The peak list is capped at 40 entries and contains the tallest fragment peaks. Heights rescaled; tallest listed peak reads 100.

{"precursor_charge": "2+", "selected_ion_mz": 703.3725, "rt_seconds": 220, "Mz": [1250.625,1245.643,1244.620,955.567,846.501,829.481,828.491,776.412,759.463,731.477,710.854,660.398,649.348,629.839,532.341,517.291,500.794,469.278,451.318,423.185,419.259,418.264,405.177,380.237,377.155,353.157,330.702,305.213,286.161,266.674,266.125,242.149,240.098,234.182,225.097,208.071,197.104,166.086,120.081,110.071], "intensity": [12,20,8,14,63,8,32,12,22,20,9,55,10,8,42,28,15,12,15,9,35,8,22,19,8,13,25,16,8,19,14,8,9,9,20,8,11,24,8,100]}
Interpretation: (+304.21)-NIQVSHQEF
Estimated probability: 0.99
Could also be: none in contention
PTMs: a TMTpro tag on the N-terminus
Theoretical neutral mass: 1404.7322 Da
Precursor mass error: -1.3 ppm
Matched intensity: 63%
Cleavages seen: 7 of 8
Source protein: Programmed cell death 6-interacting protein (PDCD6IP, Q8WUM4)
Neutral mass: 1404.730 Da
Peak identities:
110.071 → imm(H)
846.501 → b5
660.398 → b3
532.341 → b2
419.259 → b1
828.491 → b5-H2O
166.086 → y1
759.463 → b4
405.177 → y3-H2O
225.097 → int(SH)
305.213 → whole tag
266.125 → int(HQ)
353.157 → int(SHQ)
197.104 → int(SH-CO)
423.185 → y3
242.149 → int(IQ)
120.081 → imm(F)
829.481 → b5-NH3

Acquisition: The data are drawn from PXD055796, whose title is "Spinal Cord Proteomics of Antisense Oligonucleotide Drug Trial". The sample was sourced from Homo sapiens. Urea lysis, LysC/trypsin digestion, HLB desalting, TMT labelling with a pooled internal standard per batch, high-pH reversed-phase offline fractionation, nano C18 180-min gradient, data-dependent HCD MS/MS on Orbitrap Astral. Conditions of this sample: run type: fraction series; material: spinal cord tissue; extract: high-pH reversed-phase peptide fraction; fraction: 58. The proteins underwent trypsin digestion. Data were collected with HCD fragmentation on Orbitrap Astral.